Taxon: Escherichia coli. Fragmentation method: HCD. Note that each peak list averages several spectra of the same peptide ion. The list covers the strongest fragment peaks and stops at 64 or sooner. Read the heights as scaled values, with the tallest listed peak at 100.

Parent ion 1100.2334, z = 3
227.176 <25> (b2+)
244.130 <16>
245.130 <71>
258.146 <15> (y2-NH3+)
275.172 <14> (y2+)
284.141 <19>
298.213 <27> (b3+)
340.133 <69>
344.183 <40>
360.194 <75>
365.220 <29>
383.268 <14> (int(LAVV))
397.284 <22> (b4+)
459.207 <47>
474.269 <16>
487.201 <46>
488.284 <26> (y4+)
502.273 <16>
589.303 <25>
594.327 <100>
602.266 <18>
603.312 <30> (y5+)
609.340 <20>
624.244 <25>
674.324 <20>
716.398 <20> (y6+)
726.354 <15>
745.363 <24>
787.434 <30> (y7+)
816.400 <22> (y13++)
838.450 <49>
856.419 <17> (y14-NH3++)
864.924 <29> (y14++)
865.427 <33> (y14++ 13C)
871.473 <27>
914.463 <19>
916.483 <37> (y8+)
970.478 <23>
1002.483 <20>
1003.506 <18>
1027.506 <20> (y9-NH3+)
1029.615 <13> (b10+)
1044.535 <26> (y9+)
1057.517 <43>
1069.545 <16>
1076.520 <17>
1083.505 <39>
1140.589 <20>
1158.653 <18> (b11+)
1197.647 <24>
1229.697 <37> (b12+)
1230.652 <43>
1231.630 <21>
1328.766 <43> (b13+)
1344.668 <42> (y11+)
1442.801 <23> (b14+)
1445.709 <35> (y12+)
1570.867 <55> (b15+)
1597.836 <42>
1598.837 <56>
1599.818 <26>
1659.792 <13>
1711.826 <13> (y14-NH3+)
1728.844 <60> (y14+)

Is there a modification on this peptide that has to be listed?
No, none.

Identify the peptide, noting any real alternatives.
1) ILAVVPHGEIEAVNQPWTNWQEALDNVQK (high, 99%)

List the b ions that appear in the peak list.
b2, b3, b4, b10, b11, b12, b13, b14 and b15.

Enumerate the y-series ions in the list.
y2, y4, y5, y6, y7, y8, y9, y11, y12, y13 and y14.

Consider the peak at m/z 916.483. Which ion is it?
m/z 916.483 is identified as y8+, representing the last 8 residues (EALDNVQK), charge 1+.